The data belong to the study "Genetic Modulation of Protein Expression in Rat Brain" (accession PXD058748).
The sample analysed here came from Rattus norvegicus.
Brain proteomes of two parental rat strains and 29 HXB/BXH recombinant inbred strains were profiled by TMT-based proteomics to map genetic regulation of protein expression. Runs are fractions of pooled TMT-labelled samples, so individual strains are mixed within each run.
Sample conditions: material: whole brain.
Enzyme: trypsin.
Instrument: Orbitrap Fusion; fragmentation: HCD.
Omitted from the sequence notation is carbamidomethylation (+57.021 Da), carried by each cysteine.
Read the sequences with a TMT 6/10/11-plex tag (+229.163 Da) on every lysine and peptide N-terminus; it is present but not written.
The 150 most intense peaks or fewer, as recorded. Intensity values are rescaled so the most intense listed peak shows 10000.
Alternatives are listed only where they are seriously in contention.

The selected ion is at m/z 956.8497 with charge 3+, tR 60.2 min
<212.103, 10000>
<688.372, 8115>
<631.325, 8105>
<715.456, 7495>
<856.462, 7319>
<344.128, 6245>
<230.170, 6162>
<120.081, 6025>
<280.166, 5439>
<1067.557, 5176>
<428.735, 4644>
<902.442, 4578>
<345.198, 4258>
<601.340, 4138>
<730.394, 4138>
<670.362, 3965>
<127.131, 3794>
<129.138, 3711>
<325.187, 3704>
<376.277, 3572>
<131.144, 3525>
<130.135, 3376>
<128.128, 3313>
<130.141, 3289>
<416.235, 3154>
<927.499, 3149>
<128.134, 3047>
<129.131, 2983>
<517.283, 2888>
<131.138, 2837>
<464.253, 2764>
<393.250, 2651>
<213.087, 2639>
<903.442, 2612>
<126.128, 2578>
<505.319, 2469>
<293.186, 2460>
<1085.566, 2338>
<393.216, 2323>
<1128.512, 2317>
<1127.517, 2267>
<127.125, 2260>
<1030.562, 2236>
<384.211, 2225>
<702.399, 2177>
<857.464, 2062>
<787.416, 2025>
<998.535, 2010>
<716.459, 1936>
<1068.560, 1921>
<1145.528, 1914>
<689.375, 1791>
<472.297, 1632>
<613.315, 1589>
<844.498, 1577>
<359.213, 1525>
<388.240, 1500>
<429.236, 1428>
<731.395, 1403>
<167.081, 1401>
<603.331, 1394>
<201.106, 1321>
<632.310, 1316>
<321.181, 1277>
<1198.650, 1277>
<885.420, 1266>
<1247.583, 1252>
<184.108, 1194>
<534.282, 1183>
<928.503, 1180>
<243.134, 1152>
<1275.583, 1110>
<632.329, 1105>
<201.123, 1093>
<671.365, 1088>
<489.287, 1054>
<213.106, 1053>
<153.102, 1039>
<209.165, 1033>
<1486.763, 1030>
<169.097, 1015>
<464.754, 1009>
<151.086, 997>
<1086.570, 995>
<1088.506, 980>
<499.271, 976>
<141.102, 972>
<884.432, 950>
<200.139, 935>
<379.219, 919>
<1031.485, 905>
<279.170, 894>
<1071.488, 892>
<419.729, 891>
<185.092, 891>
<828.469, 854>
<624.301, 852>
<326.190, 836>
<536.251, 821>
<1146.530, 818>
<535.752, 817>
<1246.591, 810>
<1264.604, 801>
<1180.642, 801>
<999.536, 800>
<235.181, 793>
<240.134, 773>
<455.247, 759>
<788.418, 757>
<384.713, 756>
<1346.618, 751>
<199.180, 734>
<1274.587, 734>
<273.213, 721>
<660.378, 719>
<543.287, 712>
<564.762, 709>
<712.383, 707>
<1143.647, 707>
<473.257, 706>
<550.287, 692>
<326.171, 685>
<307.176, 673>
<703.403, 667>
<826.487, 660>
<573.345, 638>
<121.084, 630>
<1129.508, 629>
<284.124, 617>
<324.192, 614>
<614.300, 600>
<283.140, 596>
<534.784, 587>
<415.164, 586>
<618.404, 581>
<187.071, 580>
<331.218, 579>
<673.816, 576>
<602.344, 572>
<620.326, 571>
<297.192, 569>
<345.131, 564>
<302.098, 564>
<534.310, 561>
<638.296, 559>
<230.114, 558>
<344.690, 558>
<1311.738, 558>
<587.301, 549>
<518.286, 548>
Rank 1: ELESPAAASLLAPMDLGEEPLEK [99%]
Mods: only the fixed ones; Molecular formula: C121[13C]8H212N26[15N]2O42S; Monoisotopic mass: 2867.5244 Da; Error: +1.0 ppm; Explained intensity: 50%; Bond coverage: 18 of 22; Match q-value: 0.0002; Precursor neutral mass: 2867.527 Da; Stretches of unproven order: P5-A6, P13-D15, G17-E18
Identified fragments: {"212.10": "internal AAS-H2O", "688.37": "b4", "715.46": "y4", "856.46": "b6", "344.13": "internal PMD", "230.17": "intact tag", "1067.56": "b9-H2O", "601.34": "b3", "670.36": "b4-H2O", "127.13": "reporter ion", "129.14": "reporter ion", "376.28": "y1", "131.14": "reporter ion", "130.14": "reporter ion", "128.13": "reporter ion", "130.14": "reporter ion", "927.50": "b7", "128.13": "reporter ion", "129.13": "reporter ion", "131.14": "reporter ion", "126.13": "reporter ion", "505.32": "y2", "1085.57": "b9", "127.13": "reporter ion", "1030.56": "y7", "857.46": "b6 isotope", "998.54": "b8", "716.46": "y4 isotope", "1068.56": "b9-H2O isotope", "689.38": "b4 isotope", "472.30": "b2", "844.50": "y5", "359.21": "b1", "1198.65": "b10", "928.50": "b7 isotope", "671.37": "b4-H2O isotope", "213.11": "internal AAS-H2O isotope", "1486.76": "y11", "1086.57": "b9 isotope", "828.47": "a6", "1180.64": "b10-H2O", "999.54": "b8 isotope", "240.13": "internal PAA", "660.38": "a4", "1143.65": "y8", "826.49": "y5-H2O", "573.35": "a3", "415.16": "internal APMD", "618.40": "y3", "331.22": "a1", "602.34": "b3 isotope", "345.13": "internal PMD isotope", "230.11": "internal AAS", "1311.74": "b11"}